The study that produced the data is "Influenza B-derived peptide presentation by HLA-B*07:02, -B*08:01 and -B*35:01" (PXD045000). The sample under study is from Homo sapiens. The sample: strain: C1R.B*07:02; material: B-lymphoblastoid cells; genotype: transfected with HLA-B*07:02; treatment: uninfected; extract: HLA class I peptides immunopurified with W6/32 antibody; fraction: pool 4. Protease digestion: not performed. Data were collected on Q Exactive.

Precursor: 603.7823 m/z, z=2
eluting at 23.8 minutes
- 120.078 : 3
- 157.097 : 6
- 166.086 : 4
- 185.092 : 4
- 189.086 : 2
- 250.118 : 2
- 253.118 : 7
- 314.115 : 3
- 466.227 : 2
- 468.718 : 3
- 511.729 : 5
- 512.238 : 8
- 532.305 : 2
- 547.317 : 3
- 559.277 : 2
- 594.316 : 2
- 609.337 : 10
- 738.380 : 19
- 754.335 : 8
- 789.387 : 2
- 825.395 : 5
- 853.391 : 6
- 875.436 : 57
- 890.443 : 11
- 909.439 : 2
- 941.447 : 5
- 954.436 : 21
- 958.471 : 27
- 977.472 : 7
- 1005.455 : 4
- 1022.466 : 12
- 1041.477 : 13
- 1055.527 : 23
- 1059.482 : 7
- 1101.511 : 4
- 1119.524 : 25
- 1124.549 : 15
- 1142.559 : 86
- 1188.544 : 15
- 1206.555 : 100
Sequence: SPM(+15.99)HERVTSF
Probability: 99%
Alternatives: none found
Modified residues: oxidation on M3
Precursor error: +0.1 ppm
Bond coverage: 9 of 9
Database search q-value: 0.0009
From protein: Uncharacterized protein KIAA0930 (KIAA0930, Q6ICG6)
Taxon: Homo sapiens
Residues whose order the peaks leave open: none
Fragment ions: precursor (1206.555) | y7 (875.436) | y8-CH4SO (958.471) | y9 (1119.524) | y9-CH4SO (1055.527) | b8 (954.436) | y6 (738.380) | b9 (1041.477) | y8 (1022.466) | b8-CH4SO (890.443) | y5 (609.337) | b6 (754.335) | b9-H2O++ (512.238) | y2 (253.118) | b9-CH4SO (977.472) | a2 (157.097) | b7 (853.391) | y1 (166.086) | y9-H2O (1101.511) | b2 (185.092) | y8-NH3 (1005.455) | b8-H2O++ (468.718) | Imm-F (120.078) | b3-H2O (314.115) | internal TS (189.086)